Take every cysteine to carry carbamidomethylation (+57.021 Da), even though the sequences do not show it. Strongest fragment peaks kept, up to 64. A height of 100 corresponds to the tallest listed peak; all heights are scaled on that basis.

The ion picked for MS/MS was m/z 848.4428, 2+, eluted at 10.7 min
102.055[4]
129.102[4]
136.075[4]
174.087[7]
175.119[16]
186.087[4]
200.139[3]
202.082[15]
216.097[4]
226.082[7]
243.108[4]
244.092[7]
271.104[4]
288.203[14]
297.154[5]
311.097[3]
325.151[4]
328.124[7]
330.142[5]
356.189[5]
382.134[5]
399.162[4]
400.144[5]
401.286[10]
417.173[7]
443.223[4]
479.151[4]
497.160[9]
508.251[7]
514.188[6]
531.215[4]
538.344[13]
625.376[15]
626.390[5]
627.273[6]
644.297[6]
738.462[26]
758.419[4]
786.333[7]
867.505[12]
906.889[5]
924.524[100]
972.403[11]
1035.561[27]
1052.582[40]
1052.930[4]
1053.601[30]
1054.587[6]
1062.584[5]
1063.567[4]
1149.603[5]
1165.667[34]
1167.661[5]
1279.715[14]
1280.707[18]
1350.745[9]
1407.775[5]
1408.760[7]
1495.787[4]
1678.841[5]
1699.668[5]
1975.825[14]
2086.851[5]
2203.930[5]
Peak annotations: 175.119 y1 | 288.203 y2 | 401.286 y3 | 538.344 y4 | 625.376 y5 | 738.462 y6 | 867.505 y7 | 924.524 y8 | 1052.582 y9 | 1165.667 y10 | 1279.715 y11 | 1350.745 y12 | 1407.775 y13 | 202.082 b2 | 417.173 b5 | 531.215 b6 | 644.297 b7 | 1035.561 y9-NH3 | 271.104 b3-H2O | 328.124 b4-H2O | 399.162 b5-H2O | 400.144 b5-NH3 | 514.188 b6-NH3 | 627.273 b7-NH3 | 174.087 a2 | 186.087 int. AN | 216.097 int. SGA | 243.108 int. GAN | 330.142 int. SGAN | 102.055 immonium E
Leading candidate: NSSGANLQGELSHIIR (prob. 99%)
Modifications: none
Chemical formula: C70H118N24O25
Precursor error: +0.6 ppm
Share of listed intensity explained: 66%
Cleavages seen: 14 of 15
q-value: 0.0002
Observed mass: 1694.871 Da
Residues whose order the peaks leave open: N1-S2

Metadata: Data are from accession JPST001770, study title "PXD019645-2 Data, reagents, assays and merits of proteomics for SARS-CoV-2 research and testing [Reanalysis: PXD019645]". The protease used was trypsin. Mass spectrometer: Orbitrap Fusion Lumos.